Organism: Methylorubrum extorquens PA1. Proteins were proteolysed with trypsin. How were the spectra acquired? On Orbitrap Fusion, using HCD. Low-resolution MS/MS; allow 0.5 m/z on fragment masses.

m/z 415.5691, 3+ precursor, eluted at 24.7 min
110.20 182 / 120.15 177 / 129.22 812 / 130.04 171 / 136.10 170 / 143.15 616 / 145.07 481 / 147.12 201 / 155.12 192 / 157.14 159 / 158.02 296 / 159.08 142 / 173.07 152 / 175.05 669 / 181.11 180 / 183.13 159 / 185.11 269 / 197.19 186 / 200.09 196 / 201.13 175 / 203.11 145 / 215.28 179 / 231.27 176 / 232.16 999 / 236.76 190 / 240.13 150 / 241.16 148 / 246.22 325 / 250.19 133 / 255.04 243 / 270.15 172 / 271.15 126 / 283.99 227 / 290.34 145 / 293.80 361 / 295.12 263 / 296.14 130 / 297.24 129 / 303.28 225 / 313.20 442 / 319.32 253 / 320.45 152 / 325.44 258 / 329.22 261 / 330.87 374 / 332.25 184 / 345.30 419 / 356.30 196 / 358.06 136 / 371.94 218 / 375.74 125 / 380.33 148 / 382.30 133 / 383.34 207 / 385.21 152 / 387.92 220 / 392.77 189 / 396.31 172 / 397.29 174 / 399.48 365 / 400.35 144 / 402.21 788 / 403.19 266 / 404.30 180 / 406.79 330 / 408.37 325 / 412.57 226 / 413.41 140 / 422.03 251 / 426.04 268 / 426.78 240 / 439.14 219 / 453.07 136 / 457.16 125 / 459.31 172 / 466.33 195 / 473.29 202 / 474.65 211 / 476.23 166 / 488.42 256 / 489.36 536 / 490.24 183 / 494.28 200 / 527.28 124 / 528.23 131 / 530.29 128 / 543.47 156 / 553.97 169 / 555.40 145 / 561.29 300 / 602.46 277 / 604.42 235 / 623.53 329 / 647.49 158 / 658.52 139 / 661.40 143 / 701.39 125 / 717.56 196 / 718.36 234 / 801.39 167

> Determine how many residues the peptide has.
The peptide has 13 residues.

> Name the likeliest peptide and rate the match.
KAIITGGDSGIGR, 99%

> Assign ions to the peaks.
175.05: y1 | 200.09: b2 | 232.16: y2 | 313.20: b3 | 345.30: y3 | 402.21: y4 | 403.19: y4 isotope | 489.36: y5 | 490.24: y5 isotope | 604.42: y6 | 661.40: y7 | 718.36: y8

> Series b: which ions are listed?
b2 and b3.

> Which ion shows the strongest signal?
The peak at m/z 232.16 is y2: the last 2 residues (GR), charge 1+.

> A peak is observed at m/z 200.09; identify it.
Ion b2 is the peak at m/z 200.09: the first 2 residues (KA), charge 1+.